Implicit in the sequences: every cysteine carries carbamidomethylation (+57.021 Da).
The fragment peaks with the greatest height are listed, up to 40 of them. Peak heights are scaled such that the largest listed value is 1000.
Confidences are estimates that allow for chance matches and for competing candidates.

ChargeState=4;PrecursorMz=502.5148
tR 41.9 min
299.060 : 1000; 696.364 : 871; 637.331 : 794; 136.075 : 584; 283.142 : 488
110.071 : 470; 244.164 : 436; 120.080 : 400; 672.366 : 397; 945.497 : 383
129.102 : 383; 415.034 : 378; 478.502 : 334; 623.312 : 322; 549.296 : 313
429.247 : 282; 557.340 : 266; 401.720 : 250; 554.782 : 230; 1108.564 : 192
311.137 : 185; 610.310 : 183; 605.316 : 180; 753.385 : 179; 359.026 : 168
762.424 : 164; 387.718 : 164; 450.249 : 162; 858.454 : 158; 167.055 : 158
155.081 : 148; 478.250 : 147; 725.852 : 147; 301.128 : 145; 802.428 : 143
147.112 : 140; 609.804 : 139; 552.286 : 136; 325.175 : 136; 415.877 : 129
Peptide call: PPGIHFLHYSSVDKANPK [confident]
Formula: C93H139N25O25 | Mass error: -3.6 ppm | Bonds covered: 12 of 17 | Source protein: Protein AAR2 homolog (AAR2, Q9Y312) | Protein positions: 52-69 | Species: Homo sapiens | Neutral mass: 2006.030 Da | Order taken from the database: P2-H5, S11-V12, A15-N16
Ion assignments:
299.060 : 1000 = ?; 696.364 : 871 = ?; 637.331 : 794 = y17^3+; 136.075 : 584 = imm(Y); 283.142 : 488 = ?
110.071 : 470 = imm(H); 244.164 : 436 = y2; 120.080 : 400 = imm(F); 672.366 : 397 = y6; 945.497 : 383 = y9
129.102 : 383 = y1-H2O; 415.034 : 378 = ?; 478.502 : 334 = y17^4+ 13C; 623.312 : 322 = y11^2+; 549.296 : 313 = ?
429.247 : 282 = y4; 557.340 : 266 = y5; 401.720 : 250 = ?; 554.782 : 230 = y10^2+; 1108.564 : 192 = y10
311.137 : 185 = ?; 610.310 : 183 = b11-H2O^2+ 13C; 605.316 : 180 = ?; 753.385 : 179 = y13^2+; 359.026 : 168 = ?
762.424 : 164 = b7; 387.718 : 164 = ?; 450.249 : 162 = b8^2+; 858.454 : 158 = y8; 167.055 : 158 = ?
155.081 : 148 = int. PG; 478.250 : 147 = y17^4+; 725.852 : 147 = b13^2+; 301.128 : 145 = int. HY; 802.428 : 143 = ?
147.112 : 140 = y1; 609.804 : 139 = b11-H2O^2+; 552.286 : 136 = ?; 325.175 : 136 = b6^2+; 415.877 : 129 = y11^3+

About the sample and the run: Organism: Homo sapiens. Fragmentation method: HCD.